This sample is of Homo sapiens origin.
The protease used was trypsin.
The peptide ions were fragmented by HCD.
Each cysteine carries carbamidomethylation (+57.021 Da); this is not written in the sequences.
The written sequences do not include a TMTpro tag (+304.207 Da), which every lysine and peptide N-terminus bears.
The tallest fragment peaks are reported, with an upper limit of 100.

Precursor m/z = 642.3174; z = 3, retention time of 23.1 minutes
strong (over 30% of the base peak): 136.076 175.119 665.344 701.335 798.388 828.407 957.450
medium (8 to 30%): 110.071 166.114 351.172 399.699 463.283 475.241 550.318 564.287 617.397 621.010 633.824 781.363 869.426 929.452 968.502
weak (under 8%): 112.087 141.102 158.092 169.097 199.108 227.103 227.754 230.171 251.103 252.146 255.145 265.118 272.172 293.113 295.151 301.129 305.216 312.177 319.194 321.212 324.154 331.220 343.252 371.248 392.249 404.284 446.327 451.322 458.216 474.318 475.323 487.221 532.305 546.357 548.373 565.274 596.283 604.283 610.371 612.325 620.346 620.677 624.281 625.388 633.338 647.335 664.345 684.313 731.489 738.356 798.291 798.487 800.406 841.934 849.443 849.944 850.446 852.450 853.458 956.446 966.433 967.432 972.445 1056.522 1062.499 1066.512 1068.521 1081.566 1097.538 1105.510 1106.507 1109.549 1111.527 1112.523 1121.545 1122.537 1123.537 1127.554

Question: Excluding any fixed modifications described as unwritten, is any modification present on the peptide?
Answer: The answer is no.

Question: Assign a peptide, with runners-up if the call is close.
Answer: SASDYEVAPPEYHR
Reliability: almost certain

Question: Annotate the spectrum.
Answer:
110.071	H immonium
112.087	R-17 immonium
136.076	Y immonium
141.102	int(AP-28)
158.092	y1-17
169.097	int(AP)
175.119	y1
199.108	int(PE-28)
227.103	int(PE)
265.118	int(YE-28)
293.113	int(YE)
295.151	y2-17
301.129	int(YH)
305.216	tag ion
312.177	y2
324.154	int(PPE)
351.172	y5^2+
392.249	b1
399.699	y6^2+
458.216	y3-17
463.283	b2
475.241	y3
487.221	int(PPEY)
532.305	b3-18
550.318	b3
604.283	y4
624.281	int(PPEYH)
647.335	b4-18
665.344	b4
684.313	y5-17
701.335	y5
781.363	y6-17
798.388	y6
800.406	a5
828.407	b5
869.426	y7
929.452	a6
957.450	b6
968.502	y8
1056.522	b7
1097.538	y9
1109.549	b8-18
1127.554	b8

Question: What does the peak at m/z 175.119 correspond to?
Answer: The peak at m/z 175.119 is y1: the last residue (R), charge 1+.

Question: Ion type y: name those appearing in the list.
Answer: y1, y2, y3, y4, y5, y6, y7, y8 and y9.

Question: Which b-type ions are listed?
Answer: b1, b2, b3, b4, b5, b6, b7 and b8.

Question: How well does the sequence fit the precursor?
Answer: Compared with the calculated m/z (642.3169), the error amounts to +0.8 ppm.